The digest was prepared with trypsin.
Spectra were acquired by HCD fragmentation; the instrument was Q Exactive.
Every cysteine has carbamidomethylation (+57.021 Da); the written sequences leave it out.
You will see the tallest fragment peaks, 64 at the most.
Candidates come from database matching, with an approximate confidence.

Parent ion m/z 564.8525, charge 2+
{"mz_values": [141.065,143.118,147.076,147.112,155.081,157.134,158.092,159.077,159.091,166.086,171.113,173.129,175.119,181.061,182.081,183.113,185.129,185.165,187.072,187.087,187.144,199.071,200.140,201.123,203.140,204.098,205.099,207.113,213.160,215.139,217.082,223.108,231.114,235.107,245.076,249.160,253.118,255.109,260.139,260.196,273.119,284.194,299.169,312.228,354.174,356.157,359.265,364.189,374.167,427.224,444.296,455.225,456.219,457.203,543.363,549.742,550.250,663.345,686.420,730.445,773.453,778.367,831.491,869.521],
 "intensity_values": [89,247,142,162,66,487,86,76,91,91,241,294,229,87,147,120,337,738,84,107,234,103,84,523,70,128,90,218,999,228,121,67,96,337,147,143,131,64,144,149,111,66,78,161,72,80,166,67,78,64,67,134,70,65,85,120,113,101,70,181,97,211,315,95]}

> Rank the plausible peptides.
ALITGNTVVLK (99%)

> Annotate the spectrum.
y1 (147.112) | a2 (157.134) | b2 (185.129) | y2 (260.196) | y3 (359.265) | y7 (730.445) | y8 (831.491)

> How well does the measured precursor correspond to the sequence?
Referenced to the computed m/z of 564.8530, the error is -0.9 ppm.

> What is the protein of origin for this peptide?
aldehyde dehydrogenase (NAD(+)) (MMYC01_200883, A0A175WGS3), residues 167 to 177.